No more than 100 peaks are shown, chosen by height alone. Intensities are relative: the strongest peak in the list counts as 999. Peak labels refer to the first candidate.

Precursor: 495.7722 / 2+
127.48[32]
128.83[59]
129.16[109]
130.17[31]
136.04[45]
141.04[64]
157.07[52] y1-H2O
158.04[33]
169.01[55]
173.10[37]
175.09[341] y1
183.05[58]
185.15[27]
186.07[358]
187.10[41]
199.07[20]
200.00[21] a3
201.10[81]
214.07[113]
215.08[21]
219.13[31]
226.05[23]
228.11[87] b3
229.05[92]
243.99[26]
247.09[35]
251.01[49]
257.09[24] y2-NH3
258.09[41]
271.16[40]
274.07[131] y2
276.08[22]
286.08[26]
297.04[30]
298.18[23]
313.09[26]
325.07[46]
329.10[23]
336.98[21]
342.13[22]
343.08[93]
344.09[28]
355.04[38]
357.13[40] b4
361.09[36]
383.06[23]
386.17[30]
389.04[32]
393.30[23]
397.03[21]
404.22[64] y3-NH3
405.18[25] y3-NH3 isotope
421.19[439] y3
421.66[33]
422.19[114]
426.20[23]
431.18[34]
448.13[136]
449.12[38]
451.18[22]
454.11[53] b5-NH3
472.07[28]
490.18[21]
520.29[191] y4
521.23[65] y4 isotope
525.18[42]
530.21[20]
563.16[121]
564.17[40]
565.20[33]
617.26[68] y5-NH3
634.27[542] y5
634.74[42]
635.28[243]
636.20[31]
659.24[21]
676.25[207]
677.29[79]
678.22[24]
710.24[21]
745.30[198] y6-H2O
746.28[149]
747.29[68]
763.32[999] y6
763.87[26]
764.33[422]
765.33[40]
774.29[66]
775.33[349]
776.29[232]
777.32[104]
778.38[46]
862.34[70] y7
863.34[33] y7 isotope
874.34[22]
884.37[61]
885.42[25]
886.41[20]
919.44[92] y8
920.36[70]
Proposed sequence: AGVENVFVR [0.99]
Explained intensity: 41%; Bond coverage: 8 of 8; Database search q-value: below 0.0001; Species: Trichodesmium erythraeum; Stretches of unproven order: none

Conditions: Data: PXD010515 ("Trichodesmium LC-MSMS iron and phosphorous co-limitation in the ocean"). Species of origin: Trichodesmium erythraeum IMS101. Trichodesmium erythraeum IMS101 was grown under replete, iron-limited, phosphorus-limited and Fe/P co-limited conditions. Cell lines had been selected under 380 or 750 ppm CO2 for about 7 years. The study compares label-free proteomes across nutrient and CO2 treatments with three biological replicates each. Experimental condition: strain: IMS101. Protease: trypsin. Acquired on Orbitrap Fusion. The fragment scans are low resolution (about ±0.5 m/z).